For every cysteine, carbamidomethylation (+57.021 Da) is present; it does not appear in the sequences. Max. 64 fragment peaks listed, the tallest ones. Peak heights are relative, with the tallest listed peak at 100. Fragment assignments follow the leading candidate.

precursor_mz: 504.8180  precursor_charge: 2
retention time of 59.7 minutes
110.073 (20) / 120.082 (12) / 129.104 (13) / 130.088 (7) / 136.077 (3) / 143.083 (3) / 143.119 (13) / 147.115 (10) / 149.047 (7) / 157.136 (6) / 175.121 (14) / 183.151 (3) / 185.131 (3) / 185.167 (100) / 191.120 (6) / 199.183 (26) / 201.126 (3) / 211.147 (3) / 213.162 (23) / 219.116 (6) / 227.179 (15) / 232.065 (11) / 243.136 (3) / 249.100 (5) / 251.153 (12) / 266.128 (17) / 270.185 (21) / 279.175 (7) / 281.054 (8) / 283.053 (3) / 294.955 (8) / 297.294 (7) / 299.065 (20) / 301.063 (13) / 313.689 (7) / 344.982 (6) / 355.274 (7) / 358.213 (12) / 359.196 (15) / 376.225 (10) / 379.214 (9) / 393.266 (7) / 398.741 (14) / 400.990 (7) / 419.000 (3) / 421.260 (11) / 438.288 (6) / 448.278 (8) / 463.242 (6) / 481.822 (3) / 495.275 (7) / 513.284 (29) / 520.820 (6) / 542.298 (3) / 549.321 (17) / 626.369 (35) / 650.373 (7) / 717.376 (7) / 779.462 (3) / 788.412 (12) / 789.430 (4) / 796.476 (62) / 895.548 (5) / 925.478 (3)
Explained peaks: 147.12: y1 | 376.23: y3 | 513.28: y4 | 626.37: y5 | 313.69: y5++ | 796.48: y7 | 398.74: y7++ | 895.55: y8 | 448.28: y8++ | 213.16: b2 | 270.19: b3 | 129.10: y1-H2O | 130.09: y1-NH3 | 358.21: y3-H2O | 359.20: y3-NH3 | 495.28: y4-H2O | 185.17: a2 | 199.18: int II-CO | 227.18: int II | 251.15: int IH | 266.13: int HQ | 379.21: int IHQ | 421.26: int GIIH | 110.07: H immonium
Assignment: LVGIIHQTK
Est. probability: 0.99
Mods: none
Monoisotopic mass: 1007.6128 Da
Precursor mass error: +8.6 ppm
Matched intensity: 64%
Source protein: Protein inturned (INTU, Q9ULD6)
Protein positions: 185-193
Protein's organism: Homo sapiens
Measured neutral mass: 1007.621 Da

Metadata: The sample comes from Homo sapiens. The fragments were produced by HCD.